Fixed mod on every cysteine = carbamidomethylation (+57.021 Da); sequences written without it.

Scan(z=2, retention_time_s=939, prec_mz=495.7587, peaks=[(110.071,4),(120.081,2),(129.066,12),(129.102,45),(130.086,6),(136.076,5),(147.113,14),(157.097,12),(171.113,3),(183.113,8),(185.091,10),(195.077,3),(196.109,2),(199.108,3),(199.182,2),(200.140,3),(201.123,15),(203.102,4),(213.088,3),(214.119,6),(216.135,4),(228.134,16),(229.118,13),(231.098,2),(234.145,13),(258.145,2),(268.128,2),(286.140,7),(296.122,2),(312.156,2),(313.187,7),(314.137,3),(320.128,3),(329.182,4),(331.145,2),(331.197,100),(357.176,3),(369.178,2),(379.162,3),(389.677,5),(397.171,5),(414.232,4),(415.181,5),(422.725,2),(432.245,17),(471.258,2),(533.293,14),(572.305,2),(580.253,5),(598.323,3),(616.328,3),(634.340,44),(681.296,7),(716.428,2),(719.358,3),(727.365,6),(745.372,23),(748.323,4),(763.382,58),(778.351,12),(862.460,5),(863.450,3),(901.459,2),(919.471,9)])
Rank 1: AGVETTTPSK - 99%
Modifications: none; Calculated monoisotopic mass: 989.5029 Da; Precursor error: -0.1 ppm; Explained intensity: 80%
Fragment ions: 129.066: b2, 129.102: y1-H2O, 130.086: y1-NH3, 147.113: y1, 157.097: int GV, 171.113: int TP-CO, 185.091: int PS, 199.108: int TP, 200.140: a3, 201.123: int VE-CO, 203.102: int TT, 213.088: int ET-H2O, 216.135: y2-H2O, 228.134: b3, 229.118: int VE, 231.098: int ET, 234.145: y2, 258.145: y5-H2O++, 268.128: int GVE-H2O, 286.140: int GVE, 313.187: y3-H2O, 329.182: a4, 331.197: y3, 357.176: b4, 414.232: y4-H2O, 422.725: y8-H2O++, 432.245: y4, 533.293: y5, 616.328: y6-H2O, 634.340: y6, 745.372: y7-H2O, 763.382: y7, 901.459: y9-H2O, 919.471: y9

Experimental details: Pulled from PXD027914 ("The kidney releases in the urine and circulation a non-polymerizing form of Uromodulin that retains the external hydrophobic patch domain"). Sampled organism(s): Homo sapiens. Sample conditions: material: urine; method: Orbitrap Exploris 480, FAIMS 3 compensation voltages, 180 min gradient. Enzyme: trypsin. Peptides were fragmented with HCD.